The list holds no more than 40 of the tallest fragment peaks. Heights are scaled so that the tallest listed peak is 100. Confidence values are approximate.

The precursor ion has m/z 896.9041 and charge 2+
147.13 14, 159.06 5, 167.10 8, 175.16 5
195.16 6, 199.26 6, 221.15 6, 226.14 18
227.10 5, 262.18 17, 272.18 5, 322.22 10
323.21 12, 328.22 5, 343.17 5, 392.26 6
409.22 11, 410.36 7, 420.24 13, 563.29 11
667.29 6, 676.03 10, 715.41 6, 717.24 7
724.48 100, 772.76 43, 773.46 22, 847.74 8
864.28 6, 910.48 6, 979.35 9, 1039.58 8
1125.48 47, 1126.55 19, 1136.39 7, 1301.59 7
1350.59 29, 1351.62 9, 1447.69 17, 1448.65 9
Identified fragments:
ion	m/z
y(1)	147.13
a(2)	221.15
y(2)	262.18
b(3)-H2O	328.22
y(3)-NH3	392.26
y(3)	409.22
y(9)^2	563.29
y(11)^2	676.03
y(12)-H2O^2	715.41
y(12)^2	724.48
y(13)^2	772.76
y(9)	1125.48
y(9) 13C	1126.55
y(11)	1350.59
y(11) 13C	1351.62
y(12)	1447.69
y(12) 13C	1448.65
First choice: FTPPPQPQQCMEFDK (very high, 99%)
Formula: C80H117N19O24S2
Precursor error: -1.3 ppm
Cleavages seen: 7 of 14
From protein: Inactive tyrosine-protein kinase 7 (Ptk7, Q8BKG3)
Location: 496-510
Protein's organism: Mus musculus
Observed mass: 1791.794 Da
Order not shown by the fragments: F1-T2, P5-Q6, P7-E12

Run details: Sample organism: Mus musculus. Experimental condition: material: pancreatic cancer cells; genotype: wild type (parental); extract: cell surface biotinylation enrichment. Proteolysis: trypsin. Instrument: Orbitrap Fusion Lumos, HCD. Fragment m/z values are accurate only to about 0.5.